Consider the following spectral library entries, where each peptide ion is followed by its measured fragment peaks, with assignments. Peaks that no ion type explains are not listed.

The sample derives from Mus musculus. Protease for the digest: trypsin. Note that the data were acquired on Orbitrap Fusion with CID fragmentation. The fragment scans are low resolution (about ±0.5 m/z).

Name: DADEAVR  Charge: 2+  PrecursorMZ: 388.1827
159.25 30 a2
175.21 13 y1
187.18 53 b2
302.21 24 b3
345.34 47 y3
431.18 12 b4
474.22 32 y4 or a5
502.20 8 b5
583.22 7 b6-H2O
589.34 100 y5
590.38 25 y5 isotope
601.31 8 b6
Conf.: 98%